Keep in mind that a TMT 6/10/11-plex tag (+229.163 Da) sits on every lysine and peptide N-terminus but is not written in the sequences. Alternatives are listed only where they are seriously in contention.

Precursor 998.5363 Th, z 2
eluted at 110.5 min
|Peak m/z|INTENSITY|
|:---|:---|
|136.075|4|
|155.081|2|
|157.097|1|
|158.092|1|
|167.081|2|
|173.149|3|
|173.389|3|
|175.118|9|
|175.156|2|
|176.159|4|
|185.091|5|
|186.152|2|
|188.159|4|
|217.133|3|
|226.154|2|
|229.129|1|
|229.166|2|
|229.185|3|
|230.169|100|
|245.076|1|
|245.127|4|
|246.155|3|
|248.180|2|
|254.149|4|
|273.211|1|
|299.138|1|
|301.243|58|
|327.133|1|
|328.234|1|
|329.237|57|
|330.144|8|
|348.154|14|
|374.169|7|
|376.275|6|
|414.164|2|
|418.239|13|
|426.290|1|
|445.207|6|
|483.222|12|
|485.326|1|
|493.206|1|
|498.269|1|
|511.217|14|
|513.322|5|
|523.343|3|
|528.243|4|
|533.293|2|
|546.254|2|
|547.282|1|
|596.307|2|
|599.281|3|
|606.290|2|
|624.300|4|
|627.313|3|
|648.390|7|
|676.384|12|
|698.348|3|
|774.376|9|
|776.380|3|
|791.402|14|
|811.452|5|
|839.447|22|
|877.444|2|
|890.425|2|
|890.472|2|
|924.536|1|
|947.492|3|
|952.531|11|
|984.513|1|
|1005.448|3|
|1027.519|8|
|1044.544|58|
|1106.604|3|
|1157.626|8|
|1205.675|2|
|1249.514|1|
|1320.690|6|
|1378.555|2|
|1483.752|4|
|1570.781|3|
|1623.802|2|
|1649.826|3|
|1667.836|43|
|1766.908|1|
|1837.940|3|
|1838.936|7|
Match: VPSYYIPGVPFEATAR
Probability: 99%
Precursor mass error: -4.4 ppm | Explained intensity: 85% | Bonds covered: 13 of 15 | Source protein: TEP1-F (Tep3, Q9NFV6) | Location: 345-360 | Organism: Drosophila melanogaster | Residues the ladder does not order: P10-F11, A13-T14
Fragment ions: imm. Y = 136.075, int PG = 155.081, int GV = 157.097, y1-17 = 158.092, int PS-18 = 167.081, y1 = 175.118, int PS = 185.091, int PF-28 = 217.133, y2-17 = 229.129, tag ion = 230.169, int PF = 245.127, y2 = 246.155, int PGV = 254.149, int YY-28 = 299.138, a1 = 301.243, int YY = 327.133, b1 = 329.237, int PSY-18 = 330.144, int PSY = 348.154, int PFE = 374.169, int SYY = 414.164, y4 = 418.239, b2 = 426.290, int PFEA = 445.207, a3 = 485.326, int PGVPF = 498.269, int PSYY = 511.217, b3 = 513.322, int PFEAT = 546.254, y5 = 547.282, int PSYYI = 624.300, int PGVPFE = 627.313, a4 = 648.390, b4 = 676.384, y7-17 = 774.376, y7 = 791.402, a5 = 811.452, b5 = 839.447, y8 = 890.472, a6 = 924.536, y9 = 947.492, b6 = 952.531, y10-17 = 1027.519, y10 = 1044.544, b8 = 1106.604, y11 = 1157.626, b9 = 1205.675, y12 = 1320.690, y13 = 1483.752, y14 = 1570.781, y15-18 = 1649.826, y15 = 1667.836

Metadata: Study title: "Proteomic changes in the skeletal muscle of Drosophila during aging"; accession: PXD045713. The sample material stems from Drosophila melanogaster. Recorded for this sample: run type: fraction series; strain: w1118; material: thorax (skeletal muscle), male; mixed conditions: age 1 week and 8 weeks; fraction: 4. The proteins were cleaved with trypsin. Instrument = Orbitrap Fusion; fragmentation = HCD.